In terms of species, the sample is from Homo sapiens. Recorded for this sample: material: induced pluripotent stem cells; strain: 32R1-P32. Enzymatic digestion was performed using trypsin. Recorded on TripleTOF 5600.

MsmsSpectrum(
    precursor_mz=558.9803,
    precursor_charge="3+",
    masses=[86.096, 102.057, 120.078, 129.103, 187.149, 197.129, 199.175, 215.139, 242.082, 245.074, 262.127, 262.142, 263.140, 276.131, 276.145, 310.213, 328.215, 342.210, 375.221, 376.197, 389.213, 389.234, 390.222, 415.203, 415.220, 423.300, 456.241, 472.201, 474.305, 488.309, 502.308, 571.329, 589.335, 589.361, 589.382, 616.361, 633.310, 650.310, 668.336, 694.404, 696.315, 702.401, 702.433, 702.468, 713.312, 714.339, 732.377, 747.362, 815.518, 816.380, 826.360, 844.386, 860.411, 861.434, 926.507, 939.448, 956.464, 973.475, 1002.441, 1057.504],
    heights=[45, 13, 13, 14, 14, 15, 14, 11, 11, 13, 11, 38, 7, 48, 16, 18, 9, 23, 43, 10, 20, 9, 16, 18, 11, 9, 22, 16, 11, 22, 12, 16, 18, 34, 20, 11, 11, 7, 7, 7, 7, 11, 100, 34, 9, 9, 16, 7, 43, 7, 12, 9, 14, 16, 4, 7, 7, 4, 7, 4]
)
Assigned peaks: y2 +DK (262.14), y3 +L (375.22), y4 +I (488.31), y5 +T (589.36), y6 +I (702.43), y7 +I (815.52), b2 +FQ (276.13), b3 +I (389.21), b4 +L (502.31), b7 +NDE (860.41), b8 +I (973.48), y1-H2O (129.10), b6-NH3 (714.34), b8-NH3 (956.46), a4 (474.31), IT-H2O internal (197.13), IT internal (215.14), DE internal (245.07), ILND internal (456.24), LNDE internal (472.20), imm L/I (86.10), imm F (120.08)
Call: FQILNDEIITILDK, firm
Modified residues: none
Monoisotopic mass: 1673.9240 Da
Precursor error: -2.9 ppm
Matched intensity: 55%
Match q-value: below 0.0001
Protein's organism: Homo sapiens
Neutral mass: 1673.919 Da
Order not fixed by the main ion series: F1-Q2, N5-E7, D13-K14